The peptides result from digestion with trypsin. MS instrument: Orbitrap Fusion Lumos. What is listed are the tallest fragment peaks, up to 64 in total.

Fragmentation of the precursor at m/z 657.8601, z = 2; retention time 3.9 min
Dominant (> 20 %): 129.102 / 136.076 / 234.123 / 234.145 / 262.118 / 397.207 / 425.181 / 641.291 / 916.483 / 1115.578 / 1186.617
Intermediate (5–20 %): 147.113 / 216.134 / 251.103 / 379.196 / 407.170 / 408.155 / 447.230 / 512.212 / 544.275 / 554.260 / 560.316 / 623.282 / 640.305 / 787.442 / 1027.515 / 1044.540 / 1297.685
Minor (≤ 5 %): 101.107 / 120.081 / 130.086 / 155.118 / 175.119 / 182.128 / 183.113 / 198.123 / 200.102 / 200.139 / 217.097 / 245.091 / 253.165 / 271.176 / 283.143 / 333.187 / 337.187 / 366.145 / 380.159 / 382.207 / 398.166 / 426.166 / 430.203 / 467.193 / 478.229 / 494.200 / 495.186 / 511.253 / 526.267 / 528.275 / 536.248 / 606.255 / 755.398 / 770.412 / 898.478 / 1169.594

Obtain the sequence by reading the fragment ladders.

The neutral mass calculated from the precursor m/z 657.8601 and charge 2+ is 1313.706 Da.

y-ion ladder, read starting at the C-terminus, from H2O plus a proton (19.018):
y1 175.119: +156.101 = R
y3 333.187: +158.068 = a mass that would fit A + S, or G + T
y4 447.230: +114.043 = N
y5 560.316: +113.086 = L/I
y7 787.442: +227.126 = a mass that would fit A + R, or L/I + N, or Q + V
y8 916.483: +129.041 = E
y9 1044.540: +128.057 = Q
y10 1115.578: +71.038 = A
y11 1186.617: +71.039 = A
From the last y ion to the intact peptide (MH+): 128.10 = K

b ladder, read from the N-terminal end, beginning with a proton (1.007):
b2 200.139: +199.132 = a mass that would fit A + K
b3 271.176: +71.037 = A
b5 528.275: +257.099 = a mass that would fit A + W, or C(+57.02) + P, or E + Q
b7 755.398: +227.123 = a mass that would fit A + R, or L/I + N, or Q + V

The steps fix KAAQE{227.123}LN{158.068}R, where a mass stands for residues that they leave open. L stands for leucine or isoleucine, which have the same mass.

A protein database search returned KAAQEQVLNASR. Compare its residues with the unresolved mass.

Gap 227.123 -> QV (227.127)
Gap 158.068 -> AS (158.069)
Whole peptide: calculated 1313.705 Da, measured 1313.706.

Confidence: 99%
Matched peaks:
- 1115.578: y10
- 1186.617: y11
- 916.483: y8
- 787.442: y7
- 1044.540: y9
- 560.316: y5
- 447.230: y4
- 1027.515: y9-NH3
- 200.139: b2
- 175.119: y1
- 271.176: b3
- 382.207: b4-NH3
- 101.107: a1
- 333.187: y3
- 182.128: b2-H2O
- 528.275: b5
- 183.113: b2-NH3
- 755.398: b7
- 770.412: y7-NH3
- 511.253: b5-NH3
- 253.165: b3-H2O
- 1169.594: y11-NH3
- 430.203: y4-NH3
- 898.478: y8-H2O